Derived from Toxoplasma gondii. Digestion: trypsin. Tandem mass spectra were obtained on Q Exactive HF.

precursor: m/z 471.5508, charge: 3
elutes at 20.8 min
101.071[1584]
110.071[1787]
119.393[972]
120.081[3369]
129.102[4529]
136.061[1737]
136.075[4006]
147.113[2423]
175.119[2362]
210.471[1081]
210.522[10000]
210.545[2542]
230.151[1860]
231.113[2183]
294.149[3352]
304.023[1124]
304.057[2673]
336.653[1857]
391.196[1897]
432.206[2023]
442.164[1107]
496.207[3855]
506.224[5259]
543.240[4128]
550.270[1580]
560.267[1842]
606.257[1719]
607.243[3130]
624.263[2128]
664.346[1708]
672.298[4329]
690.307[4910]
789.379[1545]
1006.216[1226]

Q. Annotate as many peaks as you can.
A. imm. Q 101.071, imm. F 120.081, y1-H2O 129.102, y1 147.113, y2-CH4SO 230.151, y2 294.149, b6-H2O++ 336.653, b3 391.196, y4-CH4SO 432.206, y4 496.207, b4 506.224, y5-CH4SO 560.267, y5-H2O 606.257, y5-NH3 607.243, y5 624.263, b6-H2O 672.298, b6 690.307, b7 789.379

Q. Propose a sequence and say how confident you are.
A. KFDDPSVQSDM[Oxidation]K
Probability: 0.99
Competing matches: none found

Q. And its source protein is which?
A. Heat shock protein HSP70 (HSP70, A0A125YXI9), residues 77 to 88.

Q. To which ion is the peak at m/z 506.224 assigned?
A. The peak at m/z 506.224 is the ion b4, which here means the first 4 residues (KFDD), charge 1+.